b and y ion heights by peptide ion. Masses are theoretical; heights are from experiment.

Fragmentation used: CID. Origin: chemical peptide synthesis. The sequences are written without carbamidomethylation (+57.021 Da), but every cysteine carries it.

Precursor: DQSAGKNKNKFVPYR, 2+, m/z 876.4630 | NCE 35
244.0928	1	b2
331.1248	1	b3
338.1823	1	y2
351.1643	1	b7++
402.1619	1	b4
435.2350	44	y3
459.1834	1	b5
462.2585	1	y7++
472.2332	1	b9++
526.3060	1	y8++
534.3035	13	y4
536.2807	1	b10++
583.3275	2	y9++
587.2784	2	b6
609.8149	1	b11++
647.3749	4	y10++
659.3491	1	b12++
675.8857	6	y11++
681.3719	19	y5
701.3213	4	b7
707.8755	1	b13++
711.4042	15	y12++
754.9202	29	y13++
789.4072	2	b14++
809.4669	24	y6
818.9495	100	y14++
829.4163	7	b8
923.5098	21	y7
943.4592	2	b9
1051.6047	14	y8
1071.5542	6	b10
1165.6477	28	y9
1218.6226	3	b11
1293.7427	3	y10
1317.6909	28	b12
1350.7640	6	y11
1414.7438	1	b13
1421.8011	1	y12
1508.8333	2	y13
1577.8070	2	b14

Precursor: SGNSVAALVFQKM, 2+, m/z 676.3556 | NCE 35
259.1037	6	b3
278.1533	19	y2
346.1357	7	b4
383.2200	3	y6++
406.2119	12	y3
445.2041	14	b5
454.2571	3	y8++
516.2413	8	b6
547.3074	7	y10++
553.2803	100	y4
587.2784	22	b7
601.8300	25	b12++
604.3288	7	y11++
652.3487	56	y5
700.3624	28	b8
765.4327	34	y6
799.4308	61	b9
836.4698	46	y7
907.5070	96	y8
946.4993	15	b10
1006.5754	25	y9
1074.5579	38	b11
1093.6074	7	y10
1202.6528	5	b12
1207.6504	1	y11
1264.6719	1	y12

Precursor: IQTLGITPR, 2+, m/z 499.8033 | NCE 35
175.1190	8	y1
242.1499	38	b2
272.1661	14	y5++
272.1717	14	y2
343.1976	16	b3
373.2194	35	y3
379.2320	1	y7++
443.2613	8	y8++
456.2816	15	b4
486.3035	11	y4
513.3031	3	b5
543.3250	54	y5
626.3872	17	b6
656.4090	22	y6
727.4349	6	b7
757.4567	100	y7
824.4876	1	b8
885.5153	1	y8